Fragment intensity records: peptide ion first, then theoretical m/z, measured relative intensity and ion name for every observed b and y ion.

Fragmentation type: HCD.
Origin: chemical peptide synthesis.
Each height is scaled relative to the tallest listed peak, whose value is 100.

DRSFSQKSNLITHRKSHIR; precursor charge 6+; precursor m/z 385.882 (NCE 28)
{517.802, 100} <y8(2+)>
{359.167, 28} <b3>
{574.344, 26} <y9(2+)>
{345.537, 22} <y8(3+)>
{467.278, 21} <y7(2+)>
{272.135, 17} <b2>
{383.232, 15} <y9(3+)>
{506.236, 12} <b4>
{530.650, 9} <y13(3+)>
{175.119, 9} <y1>
{731.423, 8} <y12(2+)>
{311.854, 6} <y7(3+)>
{630.886, 5} <y10(2+)>
{487.951, 5} <y12(3+)>
{420.926, 5} <y10(3+)>
{640.389, 4} <y5>
{398.749, 4} <y6(2+)>
{512.294, 3} <y4>
{288.203, 3} <y2>
{732.414, 3} <y18(3+)>
{687.907, 3} <y11(2+)>
{525.752, 3} <b9(2+)>
{425.262, 3} <y3>
{721.326, 2} <b6>
{213.135, 1} <y3(2+)>
{256.651, 1} <y4(2+)>
{796.490, 1} <y6>
{297.138, 1} <b5(2+)>

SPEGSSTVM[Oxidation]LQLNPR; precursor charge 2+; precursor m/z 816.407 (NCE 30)
{272.172, 100} <y2>
{185.092, 50} <b2>
{386.215, 48} <y3>
{627.357, 45} <y5>
{314.135, 41} <b3>
{887.477, 39} <y7>
{772.891, 33} <y14(2+)>
{499.299, 33} <y4>
{986.545, 30} <y8>
{1087.593, 30} <y9>
{1174.625, 28} <y10>
{175.119, 27} <y1>
{740.441, 27} <y6>
{1318.678, 23} <y12>
{458.188, 23} <b5>
{371.156, 21} <b4>
{1261.657, 18} <y11>
{1133.514, 13} <b11>
{1360.641, 12} <b13>
{745.336, 12} <b8>
{1447.721, 12} <y13>
{646.268, 10} <b7>

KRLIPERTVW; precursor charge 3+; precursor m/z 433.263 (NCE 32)
{787.410, 100} <y6>
{547.346, 33} <b9(2+)>
{497.811, 32} <b8(2+)>
{205.097, 28} <y1>
{690.357, 26} <y5>
{394.208, 22} <y6(2+)>
{511.371, 21} <b4>
{447.288, 16} <b7(2+)>
{398.287, 14} <b3>
{561.314, 13} <y4>
{256.189, 8} <b4(2+)>
{285.203, 8} <b2>
{199.647, 7} <b3(2+)>
{585.343, 6} <y9(2+)>
{304.716, 3} <b5(2+)>
{737.467, 3} <b6>
{304.166, 2} <y2>

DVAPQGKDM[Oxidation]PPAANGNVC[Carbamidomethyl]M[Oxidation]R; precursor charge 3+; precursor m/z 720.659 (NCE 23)
{937.919, 100} <y17(2+)>
{601.774, 59} <y11(2+)>
{215.103, 39} <b2>
{958.430, 30} <b9>
{973.438, 23} <y18(2+)>
{286.140, 22} <b3>
{866.361, 22} <y7>
{937.398, 19} <y8>
{752.318, 15} <y6>
{825.363, 12} <y15(2+)>
{612.290, 11} <b12(2+)>
{1105.488, 11} <y10>
{482.185, 9} <y3>
{647.808, 8} <b13(2+)>
{479.719, 8} <b9(2+)>
{889.393, 5} <y16(2+)>
{528.245, 5} <b10(2+)>
{1008.435, 5} <y9>
{576.771, 5} <b11(2+)>
{581.253, 5} <y4>
{1202.541, 4} <y11>
{695.296, 4} <y5>
{839.896, 4} <b17(2+)>
{553.247, 4} <y10(2+)>
{433.684, 3} <y7(2+)>
{811.394, 3} <b8>
{733.341, 3} <b15(2+)>
{675.292, 3} <y12(2+)>
{469.203, 2} <y8(2+)>
{704.830, 2} <b14(2+)>
{1223.573, 2} <b12>
{1294.610, 2} <b13>
{322.154, 1} <y2>
{376.663, 1} <y6(2+)>
{175.119, 1} <y1>
{796.853, 1} <y14(2+)>
{511.251, 1} <b5>
{1349.576, 1} <y12>
{790.362, 1} <b16(2+)>
{1055.483, 1} <b10>
{348.152, 1} <y5(2+)>
{568.273, 1} <b6>
{406.201, 1} <b8(2+)>
{291.130, 1} <y4(2+)>
{383.193, 1} <b4>
{1408.653, 1} <b14>

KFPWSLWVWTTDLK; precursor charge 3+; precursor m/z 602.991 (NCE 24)
{763.398, 100} <y6>
{945.498, 44} <b7>
{759.419, 43} <b6>
{577.319, 38} <y5>
{862.467, 36} <y7>
{1044.567, 30} <b8>
{473.253, 19} <b7(2+)>
{382.203, 14} <y6(2+)>
{1048.546, 12} <y8>
{260.197, 11} <y2>
{431.737, 10} <y7(2+)>
{476.271, 10} <y4>
{524.777, 5} <y8(2+)>
{646.335, 5} <b5>
{276.171, 5} <b2>
{147.113, 4} <y1>
{559.303, 3} <b4>
{375.224, 3} <y3>

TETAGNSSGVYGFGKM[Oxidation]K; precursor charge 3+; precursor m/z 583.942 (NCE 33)
{231.098, 100} <b2>
{846.418, 62} <y7>
{683.354, 59} <y6>
{674.322, 45} <y13(2+)>
{760.364, 39} <y15(2+)>
{709.840, 26} <y14(2+)>
{479.265, 25} <y4>
{1002.508, 23} <y9>
{1089.540, 20} <y10>
{588.790, 19} <y11(2+)>
{294.148, 18} <y2>
{423.713, 18} <y7(2+)>
{332.145, 14} <b3>
{626.333, 13} <y5>
{1176.572, 11} <y11>
{147.113, 11} <y1>
{645.811, 10} <y12(2+)>
{545.273, 9} <y10(2+)>
{945.486, 9} <y8>
{342.181, 7} <y6(2+)>
{422.243, 6} <y3>
{1347.636, 6} <y13>
{313.670, 3} <y5(2+)>
{501.758, 2} <y9(2+)>
{805.332, 2} <b9>

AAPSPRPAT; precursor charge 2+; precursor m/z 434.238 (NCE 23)
{363.201, 100} <y7(2+)>
{541.309, 33} <y5>
{725.394, 16} <y7>
{628.341, 11} <y6>
{143.081, 5} <b2>
{271.158, 2} <y5(2+)>
{398.719, 1} <y8(2+)>
{120.066, 1} <y1>
{288.155, 1} <y3>
{327.166, 1} <b4>
{444.257, 1} <y4>
{240.134, 1} <b3>
{314.674, 1} <y6(2+)>
{748.410, 1} <b8>
{580.320, 1} <b6>
{796.431, 1} <y8>

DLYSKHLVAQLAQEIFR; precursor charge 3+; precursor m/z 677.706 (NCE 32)
{763.410, 100} <y6>
{692.373, 60} <y5>
{876.494, 52} <y7>
{564.314, 35} <y4>
{1075.589, 35} <y9>
{229.118, 25} <b2>
{1004.552, 19} <y8>
{901.999, 19} <y15(2+)>
{578.311, 16} <b10(2+)>
{435.271, 16} <y3>
{857.452, 15} <b7>
{429.229, 12} <b7(2+)>
{322.187, 12} <y2>
{956.520, 11} <b8>
{478.764, 10} <b8(2+)>
{1027.557, 9} <b9>
{1174.658, 9} <y10>
{820.468, 9} <y14(2+)>
{634.854, 9} <b11(2+)>
{175.119, 9} <y1>
{712.904, 8} <y12(2+)>
{744.367, 7} <b6>
{392.182, 7} <b3>
{1155.616, 7} <b10>
{514.282, 6} <b9(2+)>
{372.687, 5} <b6(2+)>
{776.952, 4} <y13(2+)>
{1287.742, 4} <y11>
{670.372, 4} <b12(2+)>
{346.690, 3} <y5(2+)>
{734.401, 2} <b13(2+)>
{798.923, 2} <b14(2+)>
{382.208, 2} <y6(2+)>
{1268.700, 1} <b11>
{607.309, 1} <b5>
{502.780, 1} <y8(2+)>

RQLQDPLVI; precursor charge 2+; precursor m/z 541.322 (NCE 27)
{851.473, 100} <b7>
{369.698, 35} <b6(2+)>
{641.337, 27} <b5>
{231.170, 18} <y2>
{738.389, 17} <b6>
{950.542, 16} <b8>
{132.102, 9} <y1>
{426.240, 8} <b7(2+)>
{475.775, 5} <b8(2+)>
{321.172, 4} <b5(2+)>
{526.310, 4} <b4>
{398.251, 1} <b3>
{441.307, 1} <y4>
{285.167, 1} <b2>

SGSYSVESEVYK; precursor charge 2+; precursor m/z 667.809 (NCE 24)
{940.462, 100} <y8>
{754.362, 73} <y6>
{853.430, 53} <y7>
{232.093, 36} <b3>
{625.319, 30} <y5>
{310.176, 24} <y2>
{1103.526, 23} <y9>
{552.266, 18} <y9(2+)>
{482.188, 14} <b5>
{395.156, 14} <b4>
{145.061, 13} <b2>
{147.113, 11} <y1>
{595.782, 11} <y10(2+)>
{409.245, 10} <y3>
{538.287, 8} <y4>
{1190.558, 7} <y10>
{581.257, 6} <b6>
{624.293, 4} <y11(2+)>
{710.299, 3} <b7>
{1025.442, 3} <b10>
{470.735, 2} <y8(2+)>
{926.374, 2} <b9>
{1188.505, 2} <b11>
{427.219, 1} <y7(2+)>
{797.331, 1} <b8>
{1247.579, 1} <y11>

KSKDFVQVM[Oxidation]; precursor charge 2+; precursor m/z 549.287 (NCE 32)
{166.053, 100} <y1>
{265.122, 49} <y2>
{833.452, 29} <b7>
{705.393, 22} <b6>
{932.520, 17} <b8>
{606.325, 8} <b5>
{344.229, 5} <b3>
{393.180, 5} <y3>
{417.229, 5} <b7(2+)>
{459.256, 5} <b4>
{216.134, 4} <b2>
{969.471, 4} <y8>
{466.764, 3} <b8(2+)>
{353.200, 2} <b6(2+)>
{882.439, 2} <y7>
{492.249, 1} <y4>
{639.317, 1} <y5>

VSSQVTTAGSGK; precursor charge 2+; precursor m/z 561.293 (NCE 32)
{621.320, 100} <y7>
{720.389, 64} <y8>
{935.479, 46} <y10>
{1022.511, 32} <y11>
{187.108, 30} <b2>
{520.273, 30} <y6>
{348.188, 16} <y4>
{848.447, 15} <y9>
{419.225, 15} <y5>
{402.198, 14} <b4>
{147.113, 13} <y1>
{831.421, 11} <b9>
{291.166, 10} <y3>
{468.243, 8} <y10(2+)>
{204.134, 7} <y2>